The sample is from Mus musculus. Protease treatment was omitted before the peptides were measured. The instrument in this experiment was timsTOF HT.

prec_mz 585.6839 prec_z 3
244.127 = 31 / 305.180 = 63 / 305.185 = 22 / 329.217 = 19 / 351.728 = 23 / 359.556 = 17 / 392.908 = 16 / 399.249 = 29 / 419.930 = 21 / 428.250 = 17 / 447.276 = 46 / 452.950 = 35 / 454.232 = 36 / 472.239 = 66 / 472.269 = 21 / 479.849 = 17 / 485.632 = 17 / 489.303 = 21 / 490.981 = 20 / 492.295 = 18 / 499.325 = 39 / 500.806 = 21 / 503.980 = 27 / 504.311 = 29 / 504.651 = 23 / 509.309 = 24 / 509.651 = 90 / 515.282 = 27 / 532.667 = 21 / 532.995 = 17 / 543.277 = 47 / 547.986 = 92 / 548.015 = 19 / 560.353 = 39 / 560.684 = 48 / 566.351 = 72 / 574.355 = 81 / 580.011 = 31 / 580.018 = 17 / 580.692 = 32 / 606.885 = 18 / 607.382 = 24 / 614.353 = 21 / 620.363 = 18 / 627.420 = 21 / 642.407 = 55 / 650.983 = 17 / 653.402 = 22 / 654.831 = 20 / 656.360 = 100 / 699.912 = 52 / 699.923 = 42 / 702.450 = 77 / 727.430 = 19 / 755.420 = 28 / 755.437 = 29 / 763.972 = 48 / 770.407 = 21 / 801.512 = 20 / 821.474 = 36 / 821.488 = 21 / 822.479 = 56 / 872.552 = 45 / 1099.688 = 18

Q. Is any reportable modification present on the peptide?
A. Nope.

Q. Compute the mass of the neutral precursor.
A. Take the m/z, subtract 1.00728, multiply what remains by 3, and you get 1754.030 Da.

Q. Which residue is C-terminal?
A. It is glycine (G).

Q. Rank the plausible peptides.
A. IDKDAIVQAVKGLVTKG
Confidence in the match: confident, 99%

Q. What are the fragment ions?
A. 305.18 = y3, 574.36 = y6, 702.45 = y7, 351.73 = y7 2+, 801.51 = y8, 872.55 = y9, 500.81 = y10 2+, 1099.69 = y11, 606.89 = y12 2+, 642.41 = y13 2+, 699.92 = y14 2+, 763.97 = y15 2+, 821.47 = y16 2+, 547.99 = y16 3+, 472.24 = b4, 543.28 = b5, 656.36 = b6, 755.44 = b7, 499.33 = y5-H2O, 492.30 = y10-NH3 2+, 454.23 = b4-H2O, 329.22 = a3, 515.28 = a5, 727.43 = a7, 580.01 = precursor-NH3 3+, 244.13 = internal-DK, 428.25 = internal-KDAI, 607.38 = y12 2+ iso1